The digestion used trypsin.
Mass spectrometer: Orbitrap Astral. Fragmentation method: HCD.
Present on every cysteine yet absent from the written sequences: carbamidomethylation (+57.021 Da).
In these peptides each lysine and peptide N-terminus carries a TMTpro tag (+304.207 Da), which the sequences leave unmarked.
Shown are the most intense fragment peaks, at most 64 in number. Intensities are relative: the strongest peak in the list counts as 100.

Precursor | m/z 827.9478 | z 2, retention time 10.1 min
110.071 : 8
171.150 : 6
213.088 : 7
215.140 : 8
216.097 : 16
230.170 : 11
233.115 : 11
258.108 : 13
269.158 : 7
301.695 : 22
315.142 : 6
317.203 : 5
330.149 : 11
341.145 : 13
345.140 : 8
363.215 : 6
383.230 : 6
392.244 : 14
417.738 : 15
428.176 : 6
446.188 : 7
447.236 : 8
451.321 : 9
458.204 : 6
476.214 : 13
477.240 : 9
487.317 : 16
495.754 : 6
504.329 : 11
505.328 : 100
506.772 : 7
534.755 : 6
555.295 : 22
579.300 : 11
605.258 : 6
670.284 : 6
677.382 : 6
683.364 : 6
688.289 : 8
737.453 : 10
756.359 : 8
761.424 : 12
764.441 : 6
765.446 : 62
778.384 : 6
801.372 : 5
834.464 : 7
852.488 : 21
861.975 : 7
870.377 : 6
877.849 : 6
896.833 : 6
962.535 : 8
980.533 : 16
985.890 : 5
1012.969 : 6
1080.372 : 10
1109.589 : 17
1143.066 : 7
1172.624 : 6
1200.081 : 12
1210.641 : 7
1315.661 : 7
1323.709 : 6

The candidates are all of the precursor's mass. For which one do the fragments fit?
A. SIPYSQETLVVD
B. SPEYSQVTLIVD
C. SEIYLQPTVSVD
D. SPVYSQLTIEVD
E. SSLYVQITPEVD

Answer: A

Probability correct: 99%
Peak identities:
233.115,y2
392.244,b1
505.328,b2
765.446,b4
852.488,b5
980.533,b6
1109.589,b7
1210.641,b8
1323.709,b9
487.317,b2-H2O
834.464,b5-H2O
962.535,b6-H2O
737.453,a4
345.140,internal SQE
446.188,internal SQET
476.214,internal PYSQ
605.258,internal PYSQE